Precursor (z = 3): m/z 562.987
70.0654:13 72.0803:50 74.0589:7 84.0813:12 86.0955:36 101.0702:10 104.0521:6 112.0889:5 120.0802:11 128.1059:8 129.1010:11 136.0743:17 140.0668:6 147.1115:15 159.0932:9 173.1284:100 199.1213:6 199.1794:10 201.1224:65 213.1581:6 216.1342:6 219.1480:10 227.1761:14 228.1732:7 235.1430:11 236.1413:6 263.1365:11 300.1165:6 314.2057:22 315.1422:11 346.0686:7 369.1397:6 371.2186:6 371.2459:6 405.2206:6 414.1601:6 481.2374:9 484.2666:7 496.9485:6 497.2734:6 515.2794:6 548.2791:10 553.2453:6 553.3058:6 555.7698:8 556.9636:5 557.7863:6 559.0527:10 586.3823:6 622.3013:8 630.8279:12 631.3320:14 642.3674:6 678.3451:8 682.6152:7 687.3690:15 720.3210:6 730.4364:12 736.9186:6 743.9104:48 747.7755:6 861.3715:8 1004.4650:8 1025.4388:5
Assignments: 147.1115 is y1+ +K; 74.0589 is y1++; 586.3823 is y5+; 730.4364 is y7+ +GS; 630.8279 is y11++; 687.3690 is y12++ +I; 743.9104 is y13++ +I; 201.1224 is b2+ +TV; 314.2057 is b3+ +I; 129.1010 is y1-H2O+; 557.7863 is y10-NH3++; 173.1284 is a2+; 213.1581 is internal-VI; 70.0654 is immonium P; 72.0803 is immonium V; 84.0813 is immonium K-NH3; 86.0955 is immonium L/I; 101.0702 is immonium Q; 159.0932 is immonium W; 631.3320 is y11++ M+1
Possible sequences:
1. TVIIEQSWGSPK(me)VTK [35%]
2. anything else [65%]

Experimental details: Sampled organism(s): Homo sapiens. FFPE curls deparaffinized with heptane, proteins extracted with Qproteome FFPE kit plus sonication, urea tryptic digestion, Sep-Pak cleanup, acetyl-Lys immunoprecipitation; reversed-phase LC on Agilent 6550 Q-TOF, positive mode, data-dependent CID MS/MS for library, MS-only for quantitation. Experimental condition: material: kidney explant tissue (formalin-fixed paraffin-embedded); clinical group: non-diabetic control. Cleavage enzyme: trypsin. Fragment spectra were generated by CID and measured on 6550 iFunnel Q-TOF LC/MS.